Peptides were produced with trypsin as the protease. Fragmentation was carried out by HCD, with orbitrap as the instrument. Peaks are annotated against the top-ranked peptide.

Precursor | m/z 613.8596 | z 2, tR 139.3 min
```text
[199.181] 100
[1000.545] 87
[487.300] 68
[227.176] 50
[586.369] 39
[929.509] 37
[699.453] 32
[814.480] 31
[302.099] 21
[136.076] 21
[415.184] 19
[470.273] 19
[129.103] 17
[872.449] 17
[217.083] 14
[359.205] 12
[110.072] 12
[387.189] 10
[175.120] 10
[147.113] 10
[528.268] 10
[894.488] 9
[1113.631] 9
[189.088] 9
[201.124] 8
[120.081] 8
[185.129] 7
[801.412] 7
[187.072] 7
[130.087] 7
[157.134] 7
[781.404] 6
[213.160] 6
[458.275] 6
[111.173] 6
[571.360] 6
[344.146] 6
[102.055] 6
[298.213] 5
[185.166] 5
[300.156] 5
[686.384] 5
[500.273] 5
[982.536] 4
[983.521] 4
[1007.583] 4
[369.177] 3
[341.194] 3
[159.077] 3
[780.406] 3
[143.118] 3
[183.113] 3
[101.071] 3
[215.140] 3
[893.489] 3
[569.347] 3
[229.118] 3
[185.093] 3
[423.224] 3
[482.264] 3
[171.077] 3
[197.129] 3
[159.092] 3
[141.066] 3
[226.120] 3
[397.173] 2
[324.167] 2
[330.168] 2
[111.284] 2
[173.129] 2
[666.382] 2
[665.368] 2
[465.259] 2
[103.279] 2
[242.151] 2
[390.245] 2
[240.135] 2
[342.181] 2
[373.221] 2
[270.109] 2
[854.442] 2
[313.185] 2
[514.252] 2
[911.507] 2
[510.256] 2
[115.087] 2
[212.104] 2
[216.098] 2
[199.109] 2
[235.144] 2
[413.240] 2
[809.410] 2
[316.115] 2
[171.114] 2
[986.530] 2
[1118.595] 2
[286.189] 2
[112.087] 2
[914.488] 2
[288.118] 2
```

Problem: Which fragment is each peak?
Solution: 199.181 = a2; 1000.545 = y9; 487.300 = y4; 227.176 = b2; 586.369 = y5; 929.509 = y8; 699.453 = y6; 814.480 = y7; 302.099 = int(ADD); 415.184 = int(LADD); 470.273 = y4-NH3; 129.103 = y1-H2O; 147.113 = y1; 528.268 = b5; 1113.631 = y10; 201.124 = int(DI-CO); 185.129 = int(LA); 187.072 = int(AD); 130.087 = y1-NH3; 157.134 = int(LA-CO); 213.160 = int(IV); 344.146 = int(DDI); 298.213 = b3; 185.166 = int(IV-CO); 300.156 = int(LAD); 500.273 = a5; 982.536 = y9-H2O; 983.521 = y9-NH3; 341.194 = int(PSR); 159.077 = int(AD-CO); 569.347 = y5-NH3; 229.118 = int(DI); 185.093 = int(PS); 197.129 = int(VP); 465.259 = y8++; 390.245 = y3; 373.221 = y3-NH3; 510.256 = b5-H2O; 413.240 = b4; 286.189 = y2-NH3; 112.087 = immonium R-NH3

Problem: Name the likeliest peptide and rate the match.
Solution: LLADDIVPSRK - 0.99